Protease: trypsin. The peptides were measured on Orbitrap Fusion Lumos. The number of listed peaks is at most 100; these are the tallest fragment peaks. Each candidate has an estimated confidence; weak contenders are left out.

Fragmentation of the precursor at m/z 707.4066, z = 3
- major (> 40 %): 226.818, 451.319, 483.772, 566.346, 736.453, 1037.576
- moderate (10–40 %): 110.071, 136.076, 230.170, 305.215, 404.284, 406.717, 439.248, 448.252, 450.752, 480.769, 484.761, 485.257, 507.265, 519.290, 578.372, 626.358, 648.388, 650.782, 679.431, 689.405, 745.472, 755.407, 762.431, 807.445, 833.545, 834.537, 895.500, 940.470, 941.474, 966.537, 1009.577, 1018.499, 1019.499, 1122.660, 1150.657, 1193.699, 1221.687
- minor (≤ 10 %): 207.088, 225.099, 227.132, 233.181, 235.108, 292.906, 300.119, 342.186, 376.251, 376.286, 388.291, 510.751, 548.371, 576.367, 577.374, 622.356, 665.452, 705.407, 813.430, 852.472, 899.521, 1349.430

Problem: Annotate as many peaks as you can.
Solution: 451.319 (y1); 566.346 (y2); 679.431 (y3); 736.453 (y4); 899.521 (y5); 626.358 (b5); 895.500 (b8); 448.252 (b8++); 966.537 (b9); 483.772 (b9++); 1037.576 (b10); 519.290 (b10++); 1150.657 (b11); 1221.687 (b12); 705.407 (b6-H2O); 439.248 (b8-H2O++); 1009.577 (a10); 1122.660 (a11); 1193.699 (a12); 235.108 (internal AY); 136.076 (immonium Y); 305.215 (cleaved tag)

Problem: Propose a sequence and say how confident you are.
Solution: RIINEPTAAALAYGLDK(+304.21) (0.99)

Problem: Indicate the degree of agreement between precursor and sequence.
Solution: Theory gives m/z 707.4060; the error is then +0.8 ppm.